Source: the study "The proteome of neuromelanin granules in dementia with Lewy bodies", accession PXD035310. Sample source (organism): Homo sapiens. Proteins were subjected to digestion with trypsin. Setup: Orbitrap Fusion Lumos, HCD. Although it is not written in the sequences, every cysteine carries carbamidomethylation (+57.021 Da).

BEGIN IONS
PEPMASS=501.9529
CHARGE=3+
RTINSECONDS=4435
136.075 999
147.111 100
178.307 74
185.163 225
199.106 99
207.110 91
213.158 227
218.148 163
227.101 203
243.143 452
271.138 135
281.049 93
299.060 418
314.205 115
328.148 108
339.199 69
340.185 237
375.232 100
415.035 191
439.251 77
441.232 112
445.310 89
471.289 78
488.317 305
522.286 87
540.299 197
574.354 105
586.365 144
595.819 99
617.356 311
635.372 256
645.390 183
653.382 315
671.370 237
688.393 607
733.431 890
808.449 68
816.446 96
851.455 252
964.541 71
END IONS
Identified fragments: 147.111 [y1 +K], 218.148 [y2 +A], 375.232 [y3 +R[+0.9840]], 488.317 [y4 +L], 617.356 [y5 +E], 688.393 [y6 +A], 851.455 [y7 +Y], 964.541 [y8 +L], 595.819 [y10++ +PE], 213.158 [b2 +VL], 314.205 [b3 +T], 540.299 [b5 +PE], 653.382 [b6 +L], 816.446 [b7 +Y], 471.289 [y4-NH3], 671.370 [y6-NH3], 522.286 [b5-H2O], 635.372 [b6-H2O], 185.163 [a2], 199.106 [int(TP)], 227.101 [int(PE)], 328.148 [int(TPE)], 340.185 [int(PEL)], 441.232 [int(LTPE)], 136.075 [Imm-Y]
Possible identities:
1) VLTPELYAELR[+0.9840]AK - 90%
Mods: citrullination on R11
Monoisotopic mass: 1502.8344 Da
Matched intensity: 65%
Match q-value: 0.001
Taxon: Homo sapiens